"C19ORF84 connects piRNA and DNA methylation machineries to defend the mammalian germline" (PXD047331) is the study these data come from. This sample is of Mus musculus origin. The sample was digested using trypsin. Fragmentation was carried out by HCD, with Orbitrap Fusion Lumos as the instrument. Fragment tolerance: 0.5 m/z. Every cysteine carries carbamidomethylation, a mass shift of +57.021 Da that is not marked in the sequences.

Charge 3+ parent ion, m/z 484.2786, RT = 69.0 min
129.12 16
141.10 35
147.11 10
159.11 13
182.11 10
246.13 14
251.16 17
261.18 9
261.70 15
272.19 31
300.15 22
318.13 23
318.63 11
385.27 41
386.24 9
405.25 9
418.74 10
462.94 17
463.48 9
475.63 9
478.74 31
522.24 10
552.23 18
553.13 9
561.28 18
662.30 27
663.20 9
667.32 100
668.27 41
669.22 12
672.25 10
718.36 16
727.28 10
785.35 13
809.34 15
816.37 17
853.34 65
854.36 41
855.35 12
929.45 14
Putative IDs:
1. KAM[+15.9949]VVVGDLHPLR, probability 90%
Mods: oxidation on M3
Calculated monoisotopic mass: 1449.8126 Da
Matched intensity: 22%
Bond coverage: 5 of 12
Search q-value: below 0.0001
Measured neutral mass: 1449.814 Da
Residues whose order the peaks leave open: A2-G7, P11-R13
Fragment annotation:
mz,ion
385.27,y3
662.30,y12++
318.13,y5++
251.16,y6+++
816.37,b8
261.70,y4++
929.45,b9
182.11,b2-H2O
522.24,y4
386.24,y3 isotope